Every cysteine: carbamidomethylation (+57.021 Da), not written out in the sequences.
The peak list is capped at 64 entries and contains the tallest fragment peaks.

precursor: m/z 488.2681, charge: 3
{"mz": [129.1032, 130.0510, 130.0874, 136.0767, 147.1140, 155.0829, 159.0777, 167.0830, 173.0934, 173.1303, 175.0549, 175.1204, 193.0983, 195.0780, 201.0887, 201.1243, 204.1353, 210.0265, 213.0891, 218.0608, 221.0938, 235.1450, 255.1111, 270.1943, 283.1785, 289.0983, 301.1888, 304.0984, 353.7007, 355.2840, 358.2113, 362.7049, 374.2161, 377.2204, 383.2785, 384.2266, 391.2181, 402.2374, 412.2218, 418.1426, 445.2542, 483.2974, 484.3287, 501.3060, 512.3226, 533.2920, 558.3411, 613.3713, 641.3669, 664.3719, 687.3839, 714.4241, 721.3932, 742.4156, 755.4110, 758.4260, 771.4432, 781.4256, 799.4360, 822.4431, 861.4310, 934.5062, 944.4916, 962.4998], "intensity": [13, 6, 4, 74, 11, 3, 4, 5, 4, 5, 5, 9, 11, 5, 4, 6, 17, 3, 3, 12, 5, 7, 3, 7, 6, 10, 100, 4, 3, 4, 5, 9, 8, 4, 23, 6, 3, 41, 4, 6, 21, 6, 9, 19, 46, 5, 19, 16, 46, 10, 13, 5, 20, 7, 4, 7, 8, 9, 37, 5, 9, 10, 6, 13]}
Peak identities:
147.1140,y1 +K
204.1353,y2 +G
301.1888,y3 +P
402.2374,y4 +T
501.3060,y5 +V
664.3719,y6 +Y
721.3932,y7 +G
822.4431,y8 +T
270.1943,b2 +RL
383.2785,b3 +L
512.3226,b4 +E
641.3669,b5 +E
742.4156,b6 +T
799.4360,b7 +G
962.4998,b8 +Y
129.1032,y1-H2O
130.0874,y1-NH3
283.1785,y3-H2O
384.2266,y4-H2O
483.2974,y5-H2O
362.7049,b6-H2O 2+
781.4256,b7-H2O
391.2181,b7-H2O 2+
944.4916,b8-H2O
355.2840,a3
484.3287,a4
613.3713,a5
714.4241,a6
771.4432,a7
934.5062,a8
155.0829,internal PG
159.0777,internal TG
173.1303,internal VT-CO
193.0983,internal GY-CO
201.1243,internal VT
221.0938,internal GY
136.0767,immonium Y
Match: RLLEETGYVTPGK
Posterior probability: 0.99
Close rivals: none
Modified residues: none
Elemental formula: C65H107N17O21
Monoisotopic mass: 1461.7827 Da
Precursor error: -0.2 ppm
Intensity explained: 77%
Backbone bonds with an ion: 11 of 12
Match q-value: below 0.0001
Protein match: Rho GTPase-activating protein 190 isoform X1 (LOC113498072, A0A7E5VZJ4)
Protein positions: 460-472
Species: Trichoplusia ni
Measured neutral mass: 1461.782 Da

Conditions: Species of origin: Trichoplusia ni. Recorded for this sample: strain: High Five cells; material: purified recombinant human UBR4/KCMF1/CALM1 complex with copurified insect proteins; extract: HisTrap affinity and size-exclusion purification. Digestion was done with trypsin. Acquired on Orbitrap Exploris 480 with HCD.